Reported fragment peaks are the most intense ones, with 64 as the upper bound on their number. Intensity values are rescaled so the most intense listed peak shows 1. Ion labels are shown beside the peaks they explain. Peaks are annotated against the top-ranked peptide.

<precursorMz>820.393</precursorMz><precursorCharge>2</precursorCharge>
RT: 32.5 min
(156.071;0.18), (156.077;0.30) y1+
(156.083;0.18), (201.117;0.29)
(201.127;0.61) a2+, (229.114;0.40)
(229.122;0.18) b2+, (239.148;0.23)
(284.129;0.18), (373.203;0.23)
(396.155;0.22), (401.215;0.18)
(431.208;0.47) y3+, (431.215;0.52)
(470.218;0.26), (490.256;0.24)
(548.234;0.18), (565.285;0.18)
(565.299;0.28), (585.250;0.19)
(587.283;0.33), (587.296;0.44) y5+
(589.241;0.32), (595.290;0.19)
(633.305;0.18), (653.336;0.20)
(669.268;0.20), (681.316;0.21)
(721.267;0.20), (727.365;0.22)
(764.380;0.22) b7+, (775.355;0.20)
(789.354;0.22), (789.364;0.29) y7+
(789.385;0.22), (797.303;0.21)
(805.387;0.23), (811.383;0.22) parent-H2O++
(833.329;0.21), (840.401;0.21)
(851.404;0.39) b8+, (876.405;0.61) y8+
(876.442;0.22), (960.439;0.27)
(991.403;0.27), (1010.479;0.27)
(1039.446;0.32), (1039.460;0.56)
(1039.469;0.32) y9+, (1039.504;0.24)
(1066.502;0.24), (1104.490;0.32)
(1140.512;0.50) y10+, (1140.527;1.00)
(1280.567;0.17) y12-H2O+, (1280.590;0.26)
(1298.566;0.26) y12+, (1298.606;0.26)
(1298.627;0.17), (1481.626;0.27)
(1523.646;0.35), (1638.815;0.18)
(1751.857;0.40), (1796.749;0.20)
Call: IDLGTTYSCVGVFQH (confident, 99%)
Elemental formula: C73H110N18O23S | Calculated mass: 1638.7712 Da | Bonds covered: 9 of 14 | Measured neutral mass: 1638.771 Da

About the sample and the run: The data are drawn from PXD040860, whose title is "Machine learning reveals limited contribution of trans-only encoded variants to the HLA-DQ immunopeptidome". Organism of origin: Homo sapiens. These are peptides measured without any protease digest. Spectra from TripleTOF 5600.